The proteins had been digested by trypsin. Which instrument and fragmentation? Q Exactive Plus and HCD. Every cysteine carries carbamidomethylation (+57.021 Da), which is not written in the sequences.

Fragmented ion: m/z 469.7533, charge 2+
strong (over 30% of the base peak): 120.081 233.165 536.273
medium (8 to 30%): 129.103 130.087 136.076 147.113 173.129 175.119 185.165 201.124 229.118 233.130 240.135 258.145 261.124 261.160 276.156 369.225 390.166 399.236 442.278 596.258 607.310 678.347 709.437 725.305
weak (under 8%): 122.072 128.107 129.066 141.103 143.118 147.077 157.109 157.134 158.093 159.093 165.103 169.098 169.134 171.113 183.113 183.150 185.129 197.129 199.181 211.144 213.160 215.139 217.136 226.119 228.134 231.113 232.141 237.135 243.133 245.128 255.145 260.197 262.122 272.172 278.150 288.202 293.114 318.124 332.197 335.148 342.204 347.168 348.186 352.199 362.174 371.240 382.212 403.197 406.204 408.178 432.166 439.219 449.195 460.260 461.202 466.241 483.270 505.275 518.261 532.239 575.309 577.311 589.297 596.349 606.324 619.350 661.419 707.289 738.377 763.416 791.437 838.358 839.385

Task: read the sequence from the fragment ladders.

A neutral mass of 937.492 Da follows from the precursor at m/z 469.7533 with charge 2+.

In the y series, reading runs from the C-terminus and begins at water plus a proton (19.018):
y1 147.113: +128.095 = K
y2 276.156: +129.043 = E
y3 439.219: +163.063 = Y
y4 536.273: +97.054 = P
y5 607.310: +71.037 = A
y6 678.347: +71.037 = A
y7 791.437: +113.090 = L/I
Remaining mass between the last y ion and MH+: 147.06 = F

b series | from N-terminus | start H+ (1.007):
b2 261.160: +260.153 = perhaps F + L/I (order unknown)
b3 332.197: +71.037 = A

The matched peptide is FIAAPYEK, calculated mass 937.491 Da. The masses do not tell L from I, so that choice is not read from the ladders.

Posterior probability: 99%
Annotated peaks:
y1 +K: 147.113
y2 +E: 276.156
y3 +Y: 439.219
y4 +P: 536.273
y5 +A: 607.310
y6 +A: 678.347
y7 +I: 791.437
b2 +FI: 261.160
b3 +A: 332.197
y1-H2O: 129.103
y1-NH3: 130.087
y2-H2O: 258.145
y4-H2O: 518.261
y5-H2O: 589.297
a2: 233.165
int(AP-CO): 141.103
int(IA-CO): 157.134
int(AP): 169.098
int(IA): 185.129
int(PY-CO): 233.130
int(AAP): 240.135
int(PY): 261.124
int(YE): 293.114
int(PYE): 390.166
int(AAPY): 403.197
int(APYE): 461.202
immonium F: 120.081
immonium Y: 136.076